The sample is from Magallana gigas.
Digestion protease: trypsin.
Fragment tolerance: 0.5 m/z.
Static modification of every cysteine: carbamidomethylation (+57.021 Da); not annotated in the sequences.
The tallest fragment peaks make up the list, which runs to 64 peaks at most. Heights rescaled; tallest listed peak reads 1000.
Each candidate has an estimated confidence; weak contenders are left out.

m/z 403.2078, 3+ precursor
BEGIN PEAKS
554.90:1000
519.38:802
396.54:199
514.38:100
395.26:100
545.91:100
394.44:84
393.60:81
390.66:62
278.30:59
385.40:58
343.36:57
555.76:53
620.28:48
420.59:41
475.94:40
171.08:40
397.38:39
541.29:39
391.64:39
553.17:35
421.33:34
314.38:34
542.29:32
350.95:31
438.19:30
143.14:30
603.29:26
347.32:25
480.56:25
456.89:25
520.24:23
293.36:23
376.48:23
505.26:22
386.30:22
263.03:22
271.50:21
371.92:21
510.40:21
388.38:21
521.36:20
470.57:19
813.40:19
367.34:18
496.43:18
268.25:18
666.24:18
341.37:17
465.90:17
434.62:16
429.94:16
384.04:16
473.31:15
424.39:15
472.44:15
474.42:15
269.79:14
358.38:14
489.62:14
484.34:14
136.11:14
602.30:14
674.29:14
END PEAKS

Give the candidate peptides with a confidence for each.
VASHFLENYK
Conf.: 0.99

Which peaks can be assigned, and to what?
- 143.14: a2
- 171.08: b2
- 395.26: b4
- 475.94: y7++
- 519.38: y8++
- 545.91: y9-H2O++
- 553.17: y4
- 554.90: y9++

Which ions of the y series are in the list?
y4, y7, y8 and y9.

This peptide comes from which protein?
EF-hand domain-containing protein (A0A8W8HVX8), residues 531 to 540; it is shared, with other genes numbering 1.